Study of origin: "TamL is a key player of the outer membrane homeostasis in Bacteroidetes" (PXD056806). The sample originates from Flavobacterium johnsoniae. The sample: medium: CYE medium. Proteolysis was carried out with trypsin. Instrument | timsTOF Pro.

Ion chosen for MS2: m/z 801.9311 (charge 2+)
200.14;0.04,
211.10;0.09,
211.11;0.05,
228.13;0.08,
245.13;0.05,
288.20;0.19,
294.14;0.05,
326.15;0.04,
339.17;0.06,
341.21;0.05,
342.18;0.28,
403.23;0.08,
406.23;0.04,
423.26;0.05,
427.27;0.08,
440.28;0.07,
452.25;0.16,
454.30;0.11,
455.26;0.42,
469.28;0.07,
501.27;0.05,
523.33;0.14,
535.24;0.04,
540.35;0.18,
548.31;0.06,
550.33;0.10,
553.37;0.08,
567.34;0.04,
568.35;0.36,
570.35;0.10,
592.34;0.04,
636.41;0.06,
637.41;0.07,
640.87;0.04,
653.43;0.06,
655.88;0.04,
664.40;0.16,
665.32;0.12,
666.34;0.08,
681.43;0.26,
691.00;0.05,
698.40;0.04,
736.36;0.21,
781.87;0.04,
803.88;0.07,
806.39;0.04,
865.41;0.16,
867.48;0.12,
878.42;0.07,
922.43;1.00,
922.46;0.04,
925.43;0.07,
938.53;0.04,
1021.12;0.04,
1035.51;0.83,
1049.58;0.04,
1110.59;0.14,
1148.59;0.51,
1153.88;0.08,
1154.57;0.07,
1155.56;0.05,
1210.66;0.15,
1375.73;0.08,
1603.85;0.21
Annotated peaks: 288.20 (y2 +LR), 403.23 (y3 +D), 665.32 (y5 +FD), 736.36 (y6 +A), 865.41 (y7 +E), 922.43 (y8 +G), 1035.51 (y9 +I), 1148.59 (y10 +L), 1375.73 (y12 +NL), 228.13 (b2 +VQ), 342.18 (b3 +N), 455.26 (b4 +L), 568.35 (b5 +L), 681.43 (b6 +I), 867.48 (b8 +GE), 938.53 (b9 +A), 211.11 (b2-NH3), 550.33 (b5-H2O), 664.40 (b6-NH3), 200.14 (a2), 427.27 (a4), 540.35 (a5), 653.43 (a6), 454.30 (int NLLI)
Suggested sequence: VQNLLIGEAFDDLR, very strong
Modified residues: none; Chemical formula: C71H115N19O23; Monoisotopic mass: 1601.8413 Da; Mass error: +3.9 ppm; Intensity explained: 67%; Bond coverage: 10 of 13; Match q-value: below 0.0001; From protein: DUF4292 domain-containing protein (SAMN05444388_101880, A0A1M5HJ96); Precursor neutral mass: 1601.848 Da; Stretches of unproven order: V1-Q2, F10-D11, L13-R14